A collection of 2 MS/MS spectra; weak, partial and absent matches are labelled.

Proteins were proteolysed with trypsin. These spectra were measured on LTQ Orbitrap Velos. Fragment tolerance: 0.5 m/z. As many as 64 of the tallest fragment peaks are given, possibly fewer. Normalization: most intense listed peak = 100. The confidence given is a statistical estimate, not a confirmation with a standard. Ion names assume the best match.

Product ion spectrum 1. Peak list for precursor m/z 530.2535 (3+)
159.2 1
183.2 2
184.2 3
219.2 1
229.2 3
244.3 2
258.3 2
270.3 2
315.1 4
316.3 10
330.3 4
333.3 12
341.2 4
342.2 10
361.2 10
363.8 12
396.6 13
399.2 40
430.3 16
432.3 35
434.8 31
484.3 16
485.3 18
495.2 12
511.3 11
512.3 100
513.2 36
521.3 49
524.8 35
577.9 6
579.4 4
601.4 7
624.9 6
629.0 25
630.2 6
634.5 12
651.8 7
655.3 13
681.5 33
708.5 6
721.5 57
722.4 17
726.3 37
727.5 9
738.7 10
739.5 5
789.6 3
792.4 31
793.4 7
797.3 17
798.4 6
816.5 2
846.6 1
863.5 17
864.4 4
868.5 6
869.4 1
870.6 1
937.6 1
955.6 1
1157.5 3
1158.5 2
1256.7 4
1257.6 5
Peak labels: y5 = 726.3; y5(2+) = 363.8; y6 +A = 797.3; y7 +A = 868.5; y7(2+) = 434.8; y8(2+) +T = 485.3; b7 = 721.5; b7(2+) = 361.2; b8 +A = 792.4; b8(2+) = 396.6; b9 +A = 863.5; b9(2+) = 432.3; b11(2+) +YK = 577.9; b12(2+) +I = 634.5; y6(2+) or y10-H2O(3+) = 399.2; b7+i = 722.4; y5+i = 727.5; b8+i = 793.4; y6+i = 798.4; b9+i = 864.4; y7+i = 869.4
Best candidate: AMSSNETAAYKIM[+15.9949]R
Match probability: 90%

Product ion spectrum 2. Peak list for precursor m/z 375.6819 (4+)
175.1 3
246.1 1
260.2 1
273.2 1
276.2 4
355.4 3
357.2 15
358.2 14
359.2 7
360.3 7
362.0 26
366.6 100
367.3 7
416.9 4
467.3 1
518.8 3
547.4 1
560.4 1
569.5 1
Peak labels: y5(2+) = 366.6; y2-H2O = 276.2; a2 = 175.1
Best candidate: AMYPGTFYFQFK
Match probability: 80%
Alternatives: other - 20%